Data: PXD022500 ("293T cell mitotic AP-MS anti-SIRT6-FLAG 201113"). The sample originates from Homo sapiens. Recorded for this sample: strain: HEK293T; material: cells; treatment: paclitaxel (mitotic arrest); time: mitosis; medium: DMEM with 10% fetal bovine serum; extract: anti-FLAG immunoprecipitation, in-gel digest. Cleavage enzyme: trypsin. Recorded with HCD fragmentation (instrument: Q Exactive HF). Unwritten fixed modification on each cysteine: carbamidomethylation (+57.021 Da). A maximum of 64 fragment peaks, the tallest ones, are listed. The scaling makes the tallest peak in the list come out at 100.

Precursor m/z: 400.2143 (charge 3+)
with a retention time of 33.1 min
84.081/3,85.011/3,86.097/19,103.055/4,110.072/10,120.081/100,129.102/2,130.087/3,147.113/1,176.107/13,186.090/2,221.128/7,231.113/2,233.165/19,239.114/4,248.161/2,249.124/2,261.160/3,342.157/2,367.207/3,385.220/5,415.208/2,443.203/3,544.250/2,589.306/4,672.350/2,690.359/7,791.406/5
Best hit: FLFTTGFHTK
Confidence: high
Chemical formula: C59H83N13O14; Intensity explained: 89%; Cleavages seen: 7 of 9; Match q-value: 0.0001; Precursor neutral mass: 1197.621 Da
Fragment ions: 120.081 [F immonium], 86.097 [L/I immonium], 233.165 [a(2)], 110.072 [H immonium], 221.128 [int FT-CO], 690.359 [y(6)], 791.406 [y(7)], 385.220 [y(3)], 239.114 [int HT], 589.306 [y(5)], 261.160 [b(2)], 367.207 [y(3)-H2O], 130.087 [y(1)-NH3], 443.203 [int TGFH], 84.081 [K-NH3 immonium], 248.161 [y(2)], 129.102 [y(1)-H2O], 249.124 [int FT], 342.157 [int GFH], 231.113 [int FT-H2O], 672.350 [y(6)-H2O], 147.113 [y(1)]